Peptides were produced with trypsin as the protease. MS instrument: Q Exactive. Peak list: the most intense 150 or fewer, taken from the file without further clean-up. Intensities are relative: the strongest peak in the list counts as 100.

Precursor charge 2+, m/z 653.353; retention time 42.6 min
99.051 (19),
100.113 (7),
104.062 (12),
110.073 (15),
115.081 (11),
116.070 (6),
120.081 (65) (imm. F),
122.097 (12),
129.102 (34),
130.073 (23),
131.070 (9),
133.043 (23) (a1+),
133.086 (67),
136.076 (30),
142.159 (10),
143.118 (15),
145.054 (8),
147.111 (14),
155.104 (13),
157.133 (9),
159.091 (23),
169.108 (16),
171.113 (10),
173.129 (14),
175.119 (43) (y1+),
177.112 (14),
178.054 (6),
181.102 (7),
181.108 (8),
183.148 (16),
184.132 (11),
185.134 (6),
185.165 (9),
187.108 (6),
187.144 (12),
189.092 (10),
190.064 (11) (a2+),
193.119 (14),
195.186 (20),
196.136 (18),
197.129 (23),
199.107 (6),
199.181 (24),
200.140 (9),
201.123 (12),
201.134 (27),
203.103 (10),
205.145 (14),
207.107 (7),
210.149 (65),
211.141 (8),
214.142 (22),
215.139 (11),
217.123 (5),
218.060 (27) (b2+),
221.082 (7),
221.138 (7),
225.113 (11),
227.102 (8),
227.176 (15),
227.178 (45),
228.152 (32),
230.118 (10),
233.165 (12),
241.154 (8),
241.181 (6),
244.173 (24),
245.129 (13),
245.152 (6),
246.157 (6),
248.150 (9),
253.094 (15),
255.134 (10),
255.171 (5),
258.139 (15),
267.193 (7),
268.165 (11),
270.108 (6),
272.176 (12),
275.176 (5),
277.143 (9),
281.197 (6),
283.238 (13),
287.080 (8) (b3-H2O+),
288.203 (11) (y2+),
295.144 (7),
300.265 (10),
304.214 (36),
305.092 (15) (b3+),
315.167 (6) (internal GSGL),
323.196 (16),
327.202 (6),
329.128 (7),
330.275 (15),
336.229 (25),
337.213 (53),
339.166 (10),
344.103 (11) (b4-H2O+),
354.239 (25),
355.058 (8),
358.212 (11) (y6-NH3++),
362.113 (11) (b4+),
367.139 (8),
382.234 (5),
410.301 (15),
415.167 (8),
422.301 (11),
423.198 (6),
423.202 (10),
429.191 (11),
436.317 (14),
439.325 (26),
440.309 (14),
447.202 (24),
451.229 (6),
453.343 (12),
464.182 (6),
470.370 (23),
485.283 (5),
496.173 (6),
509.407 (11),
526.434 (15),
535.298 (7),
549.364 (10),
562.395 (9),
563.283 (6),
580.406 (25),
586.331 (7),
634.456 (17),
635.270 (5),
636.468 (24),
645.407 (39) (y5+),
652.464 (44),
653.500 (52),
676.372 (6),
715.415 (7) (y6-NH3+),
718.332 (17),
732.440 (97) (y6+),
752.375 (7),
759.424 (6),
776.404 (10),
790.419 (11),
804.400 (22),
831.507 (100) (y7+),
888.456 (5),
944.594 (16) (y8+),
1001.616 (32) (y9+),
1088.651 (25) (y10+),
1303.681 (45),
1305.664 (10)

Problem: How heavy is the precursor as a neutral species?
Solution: That works out to 1304.691 Da: (m/z − 1.00728) × 2.

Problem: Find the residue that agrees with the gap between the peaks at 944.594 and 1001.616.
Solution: Observed 57.022, residue mass 57.021, matched to glycine (G).

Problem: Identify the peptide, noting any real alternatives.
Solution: C[Carbamidomethyl]GSGLVSPFILR
Confidence in the match: 99%